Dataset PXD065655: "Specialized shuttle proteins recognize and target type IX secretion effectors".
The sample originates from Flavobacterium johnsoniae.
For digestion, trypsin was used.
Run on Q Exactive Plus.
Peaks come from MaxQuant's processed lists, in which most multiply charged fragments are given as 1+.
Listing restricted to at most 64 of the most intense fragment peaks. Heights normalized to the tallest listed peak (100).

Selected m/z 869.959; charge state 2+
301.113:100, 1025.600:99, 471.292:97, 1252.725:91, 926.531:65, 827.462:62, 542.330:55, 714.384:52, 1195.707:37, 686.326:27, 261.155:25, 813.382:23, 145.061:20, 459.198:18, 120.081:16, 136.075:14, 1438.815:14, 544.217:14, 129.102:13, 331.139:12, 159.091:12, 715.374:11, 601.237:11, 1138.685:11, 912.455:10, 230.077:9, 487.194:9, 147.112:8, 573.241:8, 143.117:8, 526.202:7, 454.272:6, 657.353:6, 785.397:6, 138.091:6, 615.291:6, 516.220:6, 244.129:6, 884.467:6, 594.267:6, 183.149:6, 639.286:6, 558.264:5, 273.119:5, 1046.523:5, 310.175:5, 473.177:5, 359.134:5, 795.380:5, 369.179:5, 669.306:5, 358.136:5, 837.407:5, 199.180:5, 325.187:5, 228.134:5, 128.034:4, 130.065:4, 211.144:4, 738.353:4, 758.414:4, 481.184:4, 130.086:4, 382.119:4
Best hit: AGD(cam)WGGIVVLGDAPINK (prob. 65%); alternatively (cam)-AGDWGGIVVLGDAPINK (prob. 5%); alternatively another sequence or form (prob. 30%)
The fragments leave the site open.
Measured neutral mass: 1737.903 Da
Annotated peaks for the first candidate: y1-H2O at 129.102; y1-NH3 at 130.086; y1 at 147.112; Imm-W at 159.091; PI-CO internal at 183.149; PI internal at 211.144; IN internal at 228.134; GD(cam) internal at 230.077; y2-NH3 at 244.129; y2 at 261.155; a3 at 273.119; b3 at 301.113; PIN internal at 325.187; D(cam)W-CO internal at 331.139; D(cam)W internal at 359.134; y4-NH3 at 454.272; a4 at 459.198; y4 at 471.292; GD(cam)WG internal at 473.177; b4 at 487.194; a5 at 516.220; b5-H2O at 526.202; y5 at 542.330; b5 at 544.217; a6 at 573.241; b6 at 601.237; y6 at 657.353; y7 at 714.384; a8 at 785.397; b8-H2O at 795.380; b8 at 813.382; y8 at 827.462; a9 at 884.467; b9 at 912.455; y9 at 926.531; y10 at 1025.600; y11 at 1138.685; y12 at 1195.707; y13 at 1252.725; y14 at 1438.815